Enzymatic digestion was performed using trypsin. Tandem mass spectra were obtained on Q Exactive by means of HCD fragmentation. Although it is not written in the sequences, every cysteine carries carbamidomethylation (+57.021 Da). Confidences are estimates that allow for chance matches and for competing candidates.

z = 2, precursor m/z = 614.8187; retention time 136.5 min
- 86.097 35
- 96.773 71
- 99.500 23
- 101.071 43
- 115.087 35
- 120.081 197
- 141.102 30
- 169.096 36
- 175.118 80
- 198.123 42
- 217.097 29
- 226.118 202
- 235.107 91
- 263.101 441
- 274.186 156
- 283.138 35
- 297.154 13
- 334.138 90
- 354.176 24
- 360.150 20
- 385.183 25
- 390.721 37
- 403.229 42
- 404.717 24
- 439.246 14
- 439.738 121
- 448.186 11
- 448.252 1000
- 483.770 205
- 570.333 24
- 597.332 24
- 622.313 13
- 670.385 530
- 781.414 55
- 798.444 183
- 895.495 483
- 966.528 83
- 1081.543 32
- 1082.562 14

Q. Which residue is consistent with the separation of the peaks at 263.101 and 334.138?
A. Gap of 71.037 observed, consistent with residue mass 71.037 for alanine (A).

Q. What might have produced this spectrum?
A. FDAPQGPIEVR
P(correct): 99%
Also possible: n/a

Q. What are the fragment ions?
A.
175.118	y1+
274.186	y2+
403.229	y3+
670.385	y6+
798.444	y7+
895.495	y8+
448.252	y8++
966.528	y9+
483.770	y9++
263.101	b2+
334.138	b3+
781.414	y7-NH3+
390.721	y7-H2O++
439.246	y8-H2O++
439.738	y8-NH3++
235.107	a2+
141.102	int. AP-CO
169.096	int. AP
198.123	int. PQ-CO
226.118	int. PQ
283.138	int. PQG
297.154	int. APQ
354.176	int. APQG
622.313	int. PQGPIE
86.097	immonium L/I
101.071	immonium Q
120.081	immonium F

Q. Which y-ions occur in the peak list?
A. y1, y2, y3, y6, y7, y8 and y9.

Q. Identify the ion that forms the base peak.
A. m/z 448.252 is assigned as y8++, that is, the last 8 residues (PQGPIEVR), charge 2+.

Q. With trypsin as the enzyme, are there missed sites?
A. Zero missed sites.